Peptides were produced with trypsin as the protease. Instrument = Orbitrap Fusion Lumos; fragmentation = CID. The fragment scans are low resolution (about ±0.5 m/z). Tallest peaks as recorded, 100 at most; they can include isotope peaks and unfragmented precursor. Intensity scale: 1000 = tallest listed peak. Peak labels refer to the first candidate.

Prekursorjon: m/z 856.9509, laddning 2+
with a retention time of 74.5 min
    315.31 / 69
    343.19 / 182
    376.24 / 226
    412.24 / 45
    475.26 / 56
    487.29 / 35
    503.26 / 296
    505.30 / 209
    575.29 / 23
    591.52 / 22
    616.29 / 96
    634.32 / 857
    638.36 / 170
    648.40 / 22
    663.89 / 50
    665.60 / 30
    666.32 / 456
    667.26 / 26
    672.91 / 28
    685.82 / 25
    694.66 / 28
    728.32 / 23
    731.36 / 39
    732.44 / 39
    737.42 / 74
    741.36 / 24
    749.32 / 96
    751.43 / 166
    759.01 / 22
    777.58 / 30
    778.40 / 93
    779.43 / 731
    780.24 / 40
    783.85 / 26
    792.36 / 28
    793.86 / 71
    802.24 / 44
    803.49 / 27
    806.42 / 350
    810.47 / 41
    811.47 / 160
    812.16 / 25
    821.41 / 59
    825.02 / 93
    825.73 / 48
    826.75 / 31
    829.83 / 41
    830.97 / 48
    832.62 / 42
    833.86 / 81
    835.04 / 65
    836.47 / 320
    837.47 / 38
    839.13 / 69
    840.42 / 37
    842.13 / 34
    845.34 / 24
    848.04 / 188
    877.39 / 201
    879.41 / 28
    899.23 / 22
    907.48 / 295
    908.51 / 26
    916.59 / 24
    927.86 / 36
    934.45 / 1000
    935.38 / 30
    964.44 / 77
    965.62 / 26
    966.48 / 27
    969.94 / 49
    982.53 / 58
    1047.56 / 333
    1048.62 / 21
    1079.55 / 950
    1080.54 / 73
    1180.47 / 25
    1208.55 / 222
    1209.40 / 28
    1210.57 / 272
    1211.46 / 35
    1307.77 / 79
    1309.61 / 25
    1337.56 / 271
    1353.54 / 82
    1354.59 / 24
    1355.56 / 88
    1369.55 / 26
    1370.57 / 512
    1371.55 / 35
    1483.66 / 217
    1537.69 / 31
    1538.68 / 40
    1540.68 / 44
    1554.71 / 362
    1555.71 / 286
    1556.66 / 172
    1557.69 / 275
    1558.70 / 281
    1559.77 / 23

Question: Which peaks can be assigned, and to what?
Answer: y7 = 934.45, b8 = 1079.55, y3 = 634.32, b4 = 779.43, y10 = 1370.57, b3 = 666.32, y5 = 806.42, y8 = 1047.56, b5 = 836.47, b2 = 503.26, b6 = 907.48, y9 = 1210.57, b10 = 1337.56, y1 = 376.24, b9 = 1208.55, y2 = 505.30, y6 = 877.39, precursor-H2O^2+ = 848.04, b1 = 343.19, a3 = 638.36, a4 = 751.43, y3-H2O = 616.29, y4 = 749.32, y10-NH3 = 1353.54, b7 = 964.44, b8 M+1 = 1080.54, a1 = 315.31, a2 = 475.26, b4 M+1 = 780.24, y4-H2O = 731.36, b5 M+1 = 837.47, y10 M+1 = 1371.55, y9 M+1 = 1211.46, y2-H2O = 487.29, y7 M+1 = 935.38, b9 M+1 = 1209.40, b6 M+1 = 908.51, b3 M+1 = 667.26, b7 M+1 = 965.62, a10 = 1309.61, y10^2+ = 685.82, y10-NH3 M+1 = 1354.59, b3-H2O = 648.40, y8 M+1 = 1048.62

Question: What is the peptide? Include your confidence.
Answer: [+229.1629]-LC[+57.0215]YIGAGDEEK[+229.1629]
Confidence: 99%

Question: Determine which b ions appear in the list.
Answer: b1, b2, b3, b4, b5, b6, b7, b8, b9 and b10.

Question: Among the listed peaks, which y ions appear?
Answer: y1, y2, y3, y4, y5, y6, y7, y8, y9 and y10.

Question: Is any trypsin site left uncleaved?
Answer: There are none.